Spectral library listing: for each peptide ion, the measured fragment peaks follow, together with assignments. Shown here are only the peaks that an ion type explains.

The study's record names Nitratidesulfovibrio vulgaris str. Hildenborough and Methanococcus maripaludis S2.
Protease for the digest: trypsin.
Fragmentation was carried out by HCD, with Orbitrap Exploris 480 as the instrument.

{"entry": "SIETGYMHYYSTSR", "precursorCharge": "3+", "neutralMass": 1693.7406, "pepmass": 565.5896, "mzs": [102.055,110.071,136.076,173.129,175.119,201.124,322.140,330.167,450.231,457.212,522.733,604.267,613.296,632.776,683.300,738.816,747.821,776.359,913.417,1044.459,1264.540], "intensities": [328,886,2123,9999,375,1750,420,352,964,1671,845,479,2024,1655,2131,2844,2783,3459,2912,1376,399], "label": ["imm(E)","imm(H)","imm(Y)","a2","y1","b2","internal TGY","b3","y4","y7++","y8++","y9++","y5","y10++","y11++","y12-H2O++","y12++","y6","y7","y8","y10"]}
Match confidence: near certain

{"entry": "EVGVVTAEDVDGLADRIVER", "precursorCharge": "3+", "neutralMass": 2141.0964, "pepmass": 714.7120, "mzs": [175.120,201.124,211.109,229.119,256.166,268.130,286.140,357.215,367.199,385.210,466.267,514.798,572.308,621.846,672.422,679.360,743.882,779.401,829.925,870.947,879.460,928.995,957.504,1028.592,1126.594], "intensities": [892,3996,1198,1147,381,682,1487,1119,1632,1149,330,4253,295,1898,669,979,1283,3381,9457,406,9999,890,5771,553,287], "label": ["y1","a2","b2-H2O","b2","internal VGV","b3-H2O","b3","a4","b4-H2O","b4","b5-H2O","y9++","y10++","y11++","y5","y12++","y13++","y14++","y15++","y16-NH3++","y16++","y17++","y18++","y9","y10-NH3"]}
Match confidence: near certain

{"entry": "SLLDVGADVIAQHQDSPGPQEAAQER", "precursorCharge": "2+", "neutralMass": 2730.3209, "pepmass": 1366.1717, "mzs": [175.120,201.124,304.163,429.236,432.222,503.260,528.304,574.297,703.339,771.393,852.447,870.460,928.453,980.982,983.544,985.473,1038.499,1082.527,1102.533,1152.057,1169.559,1209.574,1266.114,1284.588,1319.703,1357.172,1357.667,1412.649,1447.758,1549.704,1562.787,1649.819,1677.774], "intensities": [2977,1030,1095,2081,1365,1627,1391,2758,1195,2603,1218,3225,1631,3616,1489,1352,1166,7830,2669,6111,9999,1474,1271,2984,1800,3305,9081,3155,1260,3745,3115,1810,1401], "label": ["y1","b2","y2","b4","y3","y4","b5","y5","y6","b8","b9-H2O","b9","y8","y18++","b10","y9","y19++","y10","y21++","y22++","y11","y23++","y24++","y12","b13","p-H2O++","p-NH3++","y13","b14","y14","b15","b16","y15"]}
Match confidence: near certain

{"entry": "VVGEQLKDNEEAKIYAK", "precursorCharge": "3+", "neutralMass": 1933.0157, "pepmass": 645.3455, "mzs": [129.102,130.086,147.113,171.149,199.144,218.150,315.130,381.214,494.298,579.302,612.326,639.668,654.845,711.389,766.908,859.940,868.450,917.981,1180.593,1308.685], "intensities": [2712,697,2093,6982,2632,709,1460,1398,778,1186,1458,977,875,838,966,1350,9999,1964,939,666], "label": ["y1-H2O","y1-NH3","y1","a2","b2","y2","internal GEQ","y3","y4","y15+++","y16+++","p-NH3+++","y11++","y12++","y13-NH3++","y15-NH3++","y15++","y16++","y10","y11"]}
Match confidence: near certain